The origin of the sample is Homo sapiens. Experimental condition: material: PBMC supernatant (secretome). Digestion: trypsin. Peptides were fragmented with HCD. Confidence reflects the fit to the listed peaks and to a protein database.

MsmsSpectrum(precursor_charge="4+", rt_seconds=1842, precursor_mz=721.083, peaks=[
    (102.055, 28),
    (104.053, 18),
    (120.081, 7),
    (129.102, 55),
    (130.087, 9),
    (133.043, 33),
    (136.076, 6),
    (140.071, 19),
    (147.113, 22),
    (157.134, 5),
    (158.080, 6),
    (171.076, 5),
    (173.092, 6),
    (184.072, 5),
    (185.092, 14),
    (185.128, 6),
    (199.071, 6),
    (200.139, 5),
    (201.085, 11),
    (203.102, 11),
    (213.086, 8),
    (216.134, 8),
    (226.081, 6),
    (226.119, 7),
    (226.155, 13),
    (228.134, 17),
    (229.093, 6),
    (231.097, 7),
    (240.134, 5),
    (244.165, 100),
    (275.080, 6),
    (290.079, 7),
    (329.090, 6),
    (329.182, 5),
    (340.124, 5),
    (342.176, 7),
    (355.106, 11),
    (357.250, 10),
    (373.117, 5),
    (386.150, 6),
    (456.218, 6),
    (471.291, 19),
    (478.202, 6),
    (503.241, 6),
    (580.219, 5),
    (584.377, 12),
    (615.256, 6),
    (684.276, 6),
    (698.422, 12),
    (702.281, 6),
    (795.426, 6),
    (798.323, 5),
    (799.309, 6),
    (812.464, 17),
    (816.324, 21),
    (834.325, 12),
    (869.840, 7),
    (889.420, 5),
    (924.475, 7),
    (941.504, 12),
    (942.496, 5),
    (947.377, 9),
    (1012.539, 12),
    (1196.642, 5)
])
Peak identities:
147.113 → y1
244.165 → y2
357.250 → y3
471.291 → y4
584.377 → y5
698.422 → y6
812.464 → y7
941.504 → y8
1012.539 → y9
231.097 → b2
129.102 → y1-H2O
130.087 → y1-NH3
226.155 → y2-H2O
795.426 → y7-NH3
924.475 → y8-NH3
213.086 → b2-H2O
373.117 → b3-H2O
615.256 → b5-H2O
702.281 → b6-H2O
816.324 → b7-H2O
947.377 → b8-H2O
869.840 → b15-H2O²⁺
102.055 → a1
203.102 → a2
157.134 → int(AL-CO)
173.092 → int(EA-CO)
185.128 → int(AL)
200.139 → int(NL-CO)
201.085 → int(EA)
216.134 → int(KS)
228.134 → int(NL)
229.093 → int(NN)
275.080 → int(C[Carbamidomethyl]N)
290.079 → int(C[Carbamidomethyl]E)
329.182 → int(KEA)
342.176 → int(NNL)
456.218 → int(NNLN)
104.053 → immonium M
133.043 → immonium C(cam)
Top hit: ETC[Carbamidomethyl]NKSNMC[Carbamidomethyl]ESSKEALAENNLNLPK [99%]
Monoisotopic mass: 2880.3052 Da
Share of listed intensity explained: 76%
Bond coverage: 10 of 24
Protein match: Interleukin-6 (IL6, P05231)
Species: Homo sapiens
Order not shown by the fragments: E1-T2, C3-L16